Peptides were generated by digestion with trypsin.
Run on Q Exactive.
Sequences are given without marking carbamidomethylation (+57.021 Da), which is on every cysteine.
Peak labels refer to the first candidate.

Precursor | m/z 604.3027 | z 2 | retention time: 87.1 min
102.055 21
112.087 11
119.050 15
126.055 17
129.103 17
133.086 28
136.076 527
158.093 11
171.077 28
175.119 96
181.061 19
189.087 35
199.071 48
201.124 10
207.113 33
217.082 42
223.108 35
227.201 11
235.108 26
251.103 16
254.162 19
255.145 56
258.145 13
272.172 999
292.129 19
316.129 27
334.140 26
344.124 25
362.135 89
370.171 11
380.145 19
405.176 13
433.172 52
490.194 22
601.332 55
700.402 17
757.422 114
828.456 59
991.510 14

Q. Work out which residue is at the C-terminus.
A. R = arginine.

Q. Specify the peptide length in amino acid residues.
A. 11 residues.

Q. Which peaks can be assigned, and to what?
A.
- y1 +R, 175.119
- y2 +P, 272.172
- y5 +TLD, 601.332
- y6 +V, 700.402
- y7 +G, 757.422
- y8 +A, 828.456
- b2 +ES, 217.082
- b3 +Y, 380.145
- y1-NH3, 158.093
- y2-H2O, 254.162
- y2-NH3, 255.145
- y3-NH3, 370.171
- b2-H2O, 199.071
- b3-H2O, 362.135
- b4-H2O, 433.172
- b5-H2O, 490.194
- a1, 102.055
- a2, 189.087
- internal VT, 201.124
- internal YA-CO, 207.113
- internal SY-CO, 223.108
- internal YA, 235.108
- internal SY, 251.103
- internal GVT, 258.145
- internal YAG, 292.129
- imm. R-NH3, 112.087
- imm. Y, 136.076

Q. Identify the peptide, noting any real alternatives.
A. ESYAGVTLDPR
Match confidence: firm

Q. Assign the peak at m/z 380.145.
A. mz=380.145; ion=b3; description=the first 3 residues (ESY), charge 1+